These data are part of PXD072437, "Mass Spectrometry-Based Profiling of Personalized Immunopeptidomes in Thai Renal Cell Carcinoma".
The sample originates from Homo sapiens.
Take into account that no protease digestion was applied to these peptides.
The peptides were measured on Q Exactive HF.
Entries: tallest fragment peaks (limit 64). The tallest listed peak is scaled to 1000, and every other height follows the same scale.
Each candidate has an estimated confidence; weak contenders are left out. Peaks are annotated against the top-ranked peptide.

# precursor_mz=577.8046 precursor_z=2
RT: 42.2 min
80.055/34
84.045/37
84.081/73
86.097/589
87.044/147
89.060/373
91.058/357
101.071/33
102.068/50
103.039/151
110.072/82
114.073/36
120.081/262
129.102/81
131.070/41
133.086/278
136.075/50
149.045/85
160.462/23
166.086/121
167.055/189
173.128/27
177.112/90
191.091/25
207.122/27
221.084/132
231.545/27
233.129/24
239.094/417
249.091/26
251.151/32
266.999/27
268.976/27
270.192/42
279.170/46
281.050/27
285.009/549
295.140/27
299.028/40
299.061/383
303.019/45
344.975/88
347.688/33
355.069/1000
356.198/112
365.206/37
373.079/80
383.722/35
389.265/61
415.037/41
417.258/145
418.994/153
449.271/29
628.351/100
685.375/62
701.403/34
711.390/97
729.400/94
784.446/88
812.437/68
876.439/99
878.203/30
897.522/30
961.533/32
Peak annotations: y1 (166.086), y2 (279.170), b2 (270.192), b3 (417.258), b5 (628.351), b6 (729.400), b6++ (365.206), b7 (876.439), b6-H2O (711.390), b6-H2O++ (356.198), b7-CH4SO (812.437), a3 (389.265), a6 (701.403), immonium L/I (86.097), immonium F (120.081)
Candidate peptides: {"RLFPNTM[Oxidation]LF": "99%"}
Calculated mass: 1153.5954 Da; Error: -0.7 ppm; Share of listed intensity explained: 25%; From protein: Lysosomal acid glucosylceramidase (GBA1, P04062); Location: 368-376; Residues whose order the peaks leave open: R1-L2, P4-N5